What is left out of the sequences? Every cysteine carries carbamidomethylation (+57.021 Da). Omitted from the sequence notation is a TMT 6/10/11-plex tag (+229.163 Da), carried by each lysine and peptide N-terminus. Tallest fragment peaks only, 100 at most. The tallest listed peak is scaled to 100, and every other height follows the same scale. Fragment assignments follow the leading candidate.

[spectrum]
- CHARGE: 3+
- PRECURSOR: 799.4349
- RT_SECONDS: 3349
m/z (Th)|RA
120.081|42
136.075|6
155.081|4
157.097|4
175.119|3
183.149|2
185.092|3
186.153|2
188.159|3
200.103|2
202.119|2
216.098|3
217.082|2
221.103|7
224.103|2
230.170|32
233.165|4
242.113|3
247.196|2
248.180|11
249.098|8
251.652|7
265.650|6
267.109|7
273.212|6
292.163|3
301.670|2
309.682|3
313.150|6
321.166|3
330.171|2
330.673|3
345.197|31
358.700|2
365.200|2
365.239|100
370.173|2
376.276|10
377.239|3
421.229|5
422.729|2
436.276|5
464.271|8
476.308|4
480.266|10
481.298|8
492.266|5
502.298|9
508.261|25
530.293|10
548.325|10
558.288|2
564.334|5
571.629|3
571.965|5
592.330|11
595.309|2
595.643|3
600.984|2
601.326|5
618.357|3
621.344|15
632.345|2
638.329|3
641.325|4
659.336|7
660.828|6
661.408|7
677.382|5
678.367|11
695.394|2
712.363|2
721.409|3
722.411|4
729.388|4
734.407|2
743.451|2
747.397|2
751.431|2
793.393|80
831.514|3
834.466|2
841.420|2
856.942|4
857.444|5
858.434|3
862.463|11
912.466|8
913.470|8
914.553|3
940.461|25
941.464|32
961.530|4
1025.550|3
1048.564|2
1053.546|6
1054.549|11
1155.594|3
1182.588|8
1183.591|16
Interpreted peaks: 376.276 -> y_1 +K | 548.325 -> y_3 +GD | 661.408 -> y_4 +L | 831.514 -> y_6 +GL | 377.239 -> b_1 +F | 476.308 -> b_2 +V | 677.382 -> b_5 +GGS | 734.407 -> b_6 +G | 862.463 -> b_7 +Q | 961.530 -> b_8 +V | 1048.564 -> b_9 +S | 914.553 -> y_7-CH4SO | 834.466 -> a_7 | 120.081 -> Imm-F | 230.170 -> tag ion
Likeliest peptide: FVGGSGQVSEQIM(ox)GLLGDK
Certainty: 0.90
Modifications: oxidation on M13; Elemental formula: C99[13C]8H176N24[15N]2O33S; Source protein: Amine oxidase [flavin-containing] A (Maoa, P21396); Taxon: Rattus norvegicus

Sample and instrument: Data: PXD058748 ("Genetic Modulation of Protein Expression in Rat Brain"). Sample: Rattus norvegicus. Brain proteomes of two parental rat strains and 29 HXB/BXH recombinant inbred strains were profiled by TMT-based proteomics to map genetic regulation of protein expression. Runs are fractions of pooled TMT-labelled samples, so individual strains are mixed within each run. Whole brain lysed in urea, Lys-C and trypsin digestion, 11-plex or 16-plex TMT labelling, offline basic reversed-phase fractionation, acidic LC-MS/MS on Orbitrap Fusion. The sample: material: whole brain. The peptides come from proteins digested with trypsin. Instrument and fragmentation method: Orbitrap Fusion, HCD.